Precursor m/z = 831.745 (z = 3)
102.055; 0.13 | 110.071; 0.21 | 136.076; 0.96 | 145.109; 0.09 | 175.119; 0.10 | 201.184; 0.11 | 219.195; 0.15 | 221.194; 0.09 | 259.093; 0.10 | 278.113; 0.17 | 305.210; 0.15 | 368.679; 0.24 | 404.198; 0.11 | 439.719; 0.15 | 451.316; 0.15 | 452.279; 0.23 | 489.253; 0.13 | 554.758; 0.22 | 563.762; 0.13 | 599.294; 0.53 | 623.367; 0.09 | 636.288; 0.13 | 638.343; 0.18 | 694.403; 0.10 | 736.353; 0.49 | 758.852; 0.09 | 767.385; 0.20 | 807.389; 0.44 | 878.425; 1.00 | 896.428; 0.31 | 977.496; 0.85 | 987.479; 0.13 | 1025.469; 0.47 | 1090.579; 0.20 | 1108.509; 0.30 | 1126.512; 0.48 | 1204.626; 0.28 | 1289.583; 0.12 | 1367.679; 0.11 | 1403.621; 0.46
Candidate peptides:
  (itraq8)-FGQ(deam)EEETYNIVAAHGYFGR, 95%
PTMs: an iTRAQ 8-plex tag on the N-terminus and deamidation on Q3
Calculated mass: 2492.1915 Da
Cleavages seen: 14 of 18
Protein: Photosystem II protein D1 (psbA, A0T0G9)
Organism: Phaeodactylum tricornutum
Precursor neutral mass: 2492.213 Da
Order taken from the database: G2-Q3, G15-G18
Ions assigned: [(878.425, "y8"), (136.076, "imm(Y)"), (977.496, "y9"), (599.294, "y5"), (736.353, "y6"), (1126.512, "b7"), (1025.469, "b6"), (1403.621, "b9"), (807.389, "y7"), (896.428, "b5"), (1108.509, "b7-H2O"), (1204.626, "y11"), (368.679, "y6²⁺"), (452.279, "b1"), (110.071, "imm(H)"), (767.385, "b4"), (1090.579, "y10"), (638.343, "b3"), (278.113, "int(YN)"), (439.719, "y8²⁺"), (305.210, "cleaved tag"), (102.055, "imm(E)"), (489.253, "y9²⁺"), (1289.583, "b8"), (404.198, "y7²⁺"), (1367.679, "y12"), (259.093, "int(Q(deam)E)"), (175.119, "y1")]

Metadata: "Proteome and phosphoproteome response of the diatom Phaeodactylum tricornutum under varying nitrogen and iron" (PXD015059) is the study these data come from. The origin of the sample is Phaeodactylum tricornutum. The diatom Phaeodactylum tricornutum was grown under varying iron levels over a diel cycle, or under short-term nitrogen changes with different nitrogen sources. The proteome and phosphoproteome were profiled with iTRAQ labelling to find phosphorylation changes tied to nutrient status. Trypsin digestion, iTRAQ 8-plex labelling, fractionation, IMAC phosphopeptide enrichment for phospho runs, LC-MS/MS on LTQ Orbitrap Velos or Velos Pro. Proteolytic enzyme: trypsin. Data were collected on LTQ Orbitrap Velos.